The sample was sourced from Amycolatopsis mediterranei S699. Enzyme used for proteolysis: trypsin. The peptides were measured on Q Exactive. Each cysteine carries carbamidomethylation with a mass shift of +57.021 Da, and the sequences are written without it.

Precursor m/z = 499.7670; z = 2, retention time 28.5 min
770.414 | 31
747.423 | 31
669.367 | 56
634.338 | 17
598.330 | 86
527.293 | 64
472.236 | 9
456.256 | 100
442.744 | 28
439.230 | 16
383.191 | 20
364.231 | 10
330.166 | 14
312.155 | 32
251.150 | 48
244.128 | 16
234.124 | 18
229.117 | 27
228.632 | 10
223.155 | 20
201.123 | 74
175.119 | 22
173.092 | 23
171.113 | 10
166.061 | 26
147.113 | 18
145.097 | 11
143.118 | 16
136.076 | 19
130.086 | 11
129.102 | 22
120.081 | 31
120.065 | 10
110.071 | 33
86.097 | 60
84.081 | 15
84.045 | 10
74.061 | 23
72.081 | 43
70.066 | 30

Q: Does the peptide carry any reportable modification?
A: No modifications to list.

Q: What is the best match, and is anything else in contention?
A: {"DLTAAAPPSR": "firm"}

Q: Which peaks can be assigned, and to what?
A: 175.119 = y1, 456.256 = y4, 527.293 = y5, 598.330 = y6, 669.367 = y7, 770.414 = y8, 229.117 = b2, 330.166 = b3, 472.236 = b5, 439.230 = y4-NH3, 312.155 = b3-H2O, 383.191 = b4-H2O, 201.123 = a2, 145.097 = int TA-CO, 173.092 = int TA, 244.128 = int TAA, 70.066 = imm(P), 74.061 = imm(T), 86.097 = imm(L/I)

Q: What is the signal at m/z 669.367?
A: Peak at m/z 669.367, assigned y7: the last 7 residues (AAAPPSR), charge 1+.

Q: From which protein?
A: Dimethylallyltranstransferase (RAM_07705, A0A9R0U6X8), residues 313 to 322.

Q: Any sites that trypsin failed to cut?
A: No, none.